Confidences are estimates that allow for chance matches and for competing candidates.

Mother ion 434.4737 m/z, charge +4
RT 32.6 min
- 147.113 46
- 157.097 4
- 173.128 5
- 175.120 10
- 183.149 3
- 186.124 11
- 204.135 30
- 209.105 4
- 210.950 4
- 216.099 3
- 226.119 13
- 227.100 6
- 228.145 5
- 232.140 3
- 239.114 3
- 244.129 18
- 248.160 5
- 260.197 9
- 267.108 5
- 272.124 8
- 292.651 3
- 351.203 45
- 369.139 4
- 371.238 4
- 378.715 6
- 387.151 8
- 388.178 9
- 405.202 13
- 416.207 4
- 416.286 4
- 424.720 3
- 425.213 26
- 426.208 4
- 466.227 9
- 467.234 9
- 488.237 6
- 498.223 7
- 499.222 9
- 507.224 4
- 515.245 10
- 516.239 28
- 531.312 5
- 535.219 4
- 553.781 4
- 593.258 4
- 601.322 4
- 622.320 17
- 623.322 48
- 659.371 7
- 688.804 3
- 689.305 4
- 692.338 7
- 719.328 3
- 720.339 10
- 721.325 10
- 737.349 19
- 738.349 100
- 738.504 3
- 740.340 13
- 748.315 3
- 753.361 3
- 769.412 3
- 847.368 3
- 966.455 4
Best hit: RAC(+57.02)QIAHEHTDGVIK (confidence 99%)
Calculated monoisotopic mass: 1733.8631 Da | Precursor mass error: +1.5 ppm | Explained intensity: 36% | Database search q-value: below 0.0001 | Observed mass: 1733.866 Da | Order not fixed by the main ion series: R1-A2, A6-E8, H9-T10
Explained peaks: 147.11 -> y1; 260.20 -> y2; 416.29 -> y4; 531.31 -> y5; 769.41 -> y7; 553.78 -> y10(2+); 228.15 -> b2; 388.18 -> b3; 516.24 -> b4; 966.46 -> b8; 688.80 -> b12(2+); 738.35 -> b13(2+); 601.32 -> y11-H2O(2+); 498.22 -> b4-H2O; 488.24 -> a4; 272.12 -> int DGV; 689.31 -> b12(2+) M+1
Apparently also in the isolation window: KDGVDFGK/2 at m/z 433.22, with 204.14 -> y2; 244.13 -> b2; 351.20 -> y3; 466.23 -> y4; 515.25 -> b5; 622.32 -> y6; 737.35 -> y7

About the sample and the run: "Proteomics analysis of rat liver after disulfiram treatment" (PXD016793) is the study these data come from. Sample origin: Rattus norvegicus. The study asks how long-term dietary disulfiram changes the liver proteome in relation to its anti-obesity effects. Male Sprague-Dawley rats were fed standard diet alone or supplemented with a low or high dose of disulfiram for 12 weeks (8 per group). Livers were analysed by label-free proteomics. Experimental condition: strain: Sprague-Dawley; material: liver; treatment: disulfiram; dose: 100 mg/kg body weight; medium: standard diet; time: 12 weeks. Peptides were generated by digestion with trypsin. Data were collected with HCD fragmentation on Q Exactive.